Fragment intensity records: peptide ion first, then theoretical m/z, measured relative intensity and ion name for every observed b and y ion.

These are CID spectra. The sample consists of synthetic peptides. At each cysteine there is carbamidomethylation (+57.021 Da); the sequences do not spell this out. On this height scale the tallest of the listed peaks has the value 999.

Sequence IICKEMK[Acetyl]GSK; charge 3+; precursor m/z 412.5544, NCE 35
227.175 = 80 b2+
291.166 = 10 y3+
425.229 = 20 y7++
505.244 = 999 y8++
561.786 = 220 y9++

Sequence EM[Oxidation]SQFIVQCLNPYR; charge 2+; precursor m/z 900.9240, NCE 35
338.182 = 30 y2+
435.235 = 729 y3+
492.176 = 20 b4+
549.278 = 569 y4+
639.244 = 50 b5+
662.362 = 140 y5+
719.369 = 20 y11++
752.328 = 140 b6+
762.885 = 50 y12++
822.393 = 509 y6+
836.403 = 30 y13++
851.397 = 210 b7+
950.451 = 999 y7+
979.455 = 90 b8+
1049.520 = 939 y8+
1139.486 = 50 b9+
1162.604 = 340 y9+
1252.570 = 190 b10+
1309.672 = 220 y10+
1366.613 = 350 b11+
1437.731 = 20 y11+
1524.763 = 70 y12+
1626.729 = 40 b13+

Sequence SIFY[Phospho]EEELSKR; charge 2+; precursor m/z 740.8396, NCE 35
303.214 = 50 y2+
348.192 = 20 b3+
390.246 = 150 y3+
503.330 = 190 y4+
567.247 = 130 y8++
591.221 = 50 b4+
632.373 = 180 y5+
640.782 = 999 y9++
653.784 = 20 b10++
697.324 = 60 y10++
720.264 = 50 b5+
761.415 = 140 y6+
849.307 = 30 b6+
890.458 = 190 y7+
978.349 = 70 b7+
1091.433 = 50 b8+
1133.487 = 150 y8+
1280.556 = 170 y9+
1306.560 = 10 b10+

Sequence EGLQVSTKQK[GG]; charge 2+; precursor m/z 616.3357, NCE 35
187.071 = 10 b2+
261.156 = 170 y1+
300.155 = 40 b3+
389.214 = 100 y2+
428.214 = 110 b4+
466.762 = 90 y7++
517.309 = 180 y3+
523.304 = 270 y8++
527.282 = 210 b5+
551.814 = 60 y9++
705.389 = 999 y5+
715.362 = 30 b7+
804.457 = 500 y6+
843.457 = 70 b8+
932.516 = 70 y7+
971.516 = 160 b9+

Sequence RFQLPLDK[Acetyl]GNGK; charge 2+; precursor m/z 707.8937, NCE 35
318.177 = 30 y3+
375.199 = 60 y4+
432.235 = 60 b3+
545.304 = 829 y5+
634.841 = 40 b11++
642.372 = 30 b5+
660.331 = 60 y6+
755.456 = 120 b6+
773.415 = 20 y7+
870.483 = 999 b7+
983.552 = 40 y9+
1040.589 = 150 b8+
1097.610 = 60 b9+
1211.653 = 80 b10+
1258.679 = 10 y11+
1268.675 = 50 b11+

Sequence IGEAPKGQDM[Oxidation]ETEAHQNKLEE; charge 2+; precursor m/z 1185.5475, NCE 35
518.282 = 83 y4+
596.340 = 111 b6+
632.325 = 139 y5+
653.362 = 55 b7+
760.384 = 83 y6+
781.420 = 111 b8+
805.859 = 83 b15++
869.889 = 55 b16++
887.881 = 55 y15++
896.447 = 721 b9+
897.442 = 638 y7+
926.910 = 139 b17++
951.929 = 139 y16++
968.480 = 999 y8+
990.958 = 389 b18++
1000.455 = 833 y17++
1035.974 = 611 y18++
1047.500 = 166 b19++
1097.522 = 166 y9+
1100.495 = 83 y19++
1112.021 = 888 b20++
1129.005 = 55 y20++
1198.570 = 139 y10+
1273.573 = 28 b12+
1327.612 = 83 y11+
1402.615 = 166 b13+
1473.653 = 111 b14+
1474.648 = 500 y12+
1589.675 = 83 y13+
1610.712 = 166 b15+
1738.770 = 83 b16+
1774.755 = 166 y15+
1852.813 = 28 b17+

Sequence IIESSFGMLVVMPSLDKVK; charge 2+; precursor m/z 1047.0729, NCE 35
356.218 = 20 b3+
374.276 = 40 y3+
443.250 = 20 b4+
489.303 = 40 y4+
530.282 = 20 b5+
602.387 = 30 y5+
614.870 = 10 y11++
677.350 = 30 b6+
680.391 = 20 y12++
689.419 = 70 y6+
708.901 = 20 y13++
734.372 = 80 b7+
782.435 = 50 y14++
786.472 = 879 y7+
825.952 = 60 y15++
865.412 = 130 b8+
869.468 = 230 y16++
917.512 = 849 y8+
924.486 = 70 b17++
933.989 = 250 y17++
974.020 = 30 b18++
978.496 = 180 b9+
990.531 = 40 y18++
1016.581 = 999 y9+
1077.565 = 180 b10+
1115.649 = 639 y10+
1176.633 = 200 b11+
1228.733 = 410 y11+
1307.674 = 100 b12+
1359.774 = 130 y12+
1404.727 = 10 b13+
1416.795 = 310 y13+
1563.864 = 130 y14+
1650.896 = 50 y15+
1719.870 = 10 b16+
1737.928 = 20 y16+
1866.970 = 30 y17+
1947.033 = 30 b18+

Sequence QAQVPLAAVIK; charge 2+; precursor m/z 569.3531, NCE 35
200.103 = 20 b2+
260.197 = 10 y2+
328.162 = 40 b3+
356.242 = 20 y7++
427.230 = 60 b4+
430.302 = 20 y4+
469.805 = 20 y9++
501.340 = 20 y5+
711.476 = 999 y7+
810.545 = 80 y8+
878.509 = 20 b9+
938.603 = 80 y9+
991.594 = 10 b10+

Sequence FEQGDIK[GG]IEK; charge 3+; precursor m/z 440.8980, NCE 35
147.113 = 180 y1+
276.155 = 340 y2+
277.118 = 569 b2+
316.192 = 410 y4++
372.734 = 829 y5++
389.239 = 999 y3+
405.177 = 140 b3+
430.248 = 60 y6++
458.759 = 270 y7++
462.198 = 40 b4+
466.727 = 130 b7++
522.788 = 619 y8++
523.269 = 300 b8++
577.225 = 649 b5+
587.791 = 310 b9++
631.377 = 460 y4+
690.309 = 300 b6+
744.461 = 30 y5+
916.510 = 20 y7+
932.447 = 60 b7+
1045.531 = 10 b8+

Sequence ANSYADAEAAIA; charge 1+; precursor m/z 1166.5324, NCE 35
822.326 = 20 b8+
893.364 = 70 b9+
964.401 = 290 b10+
1077.485 = 999 b11+